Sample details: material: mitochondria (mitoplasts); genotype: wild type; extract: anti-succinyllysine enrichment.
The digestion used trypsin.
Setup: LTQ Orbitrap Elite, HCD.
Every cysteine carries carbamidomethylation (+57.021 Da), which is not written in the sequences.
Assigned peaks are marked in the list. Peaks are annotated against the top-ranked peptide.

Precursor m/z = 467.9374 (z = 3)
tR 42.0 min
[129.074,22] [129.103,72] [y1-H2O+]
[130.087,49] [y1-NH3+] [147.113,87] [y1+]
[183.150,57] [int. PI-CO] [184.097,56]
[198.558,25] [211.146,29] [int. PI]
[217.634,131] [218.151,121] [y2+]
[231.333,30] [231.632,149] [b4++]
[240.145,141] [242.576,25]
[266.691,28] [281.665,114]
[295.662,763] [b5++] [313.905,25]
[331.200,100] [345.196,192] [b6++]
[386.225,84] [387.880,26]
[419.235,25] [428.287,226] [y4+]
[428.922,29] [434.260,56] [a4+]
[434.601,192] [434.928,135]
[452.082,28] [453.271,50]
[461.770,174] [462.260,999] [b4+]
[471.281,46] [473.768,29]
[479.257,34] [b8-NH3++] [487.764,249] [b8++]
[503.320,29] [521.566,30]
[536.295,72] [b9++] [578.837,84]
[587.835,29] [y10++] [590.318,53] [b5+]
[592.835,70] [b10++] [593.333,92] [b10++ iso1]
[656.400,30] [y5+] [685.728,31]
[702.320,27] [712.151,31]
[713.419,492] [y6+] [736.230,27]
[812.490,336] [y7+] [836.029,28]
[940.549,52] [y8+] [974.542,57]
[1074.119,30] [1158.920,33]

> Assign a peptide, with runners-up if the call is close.
- RAPHQVGK[Succinyl]PIAK: 99%

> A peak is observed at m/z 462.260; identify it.
m/z 462.260 is due to b4+, that is, the first 4 residues (RAPH), charge 1+.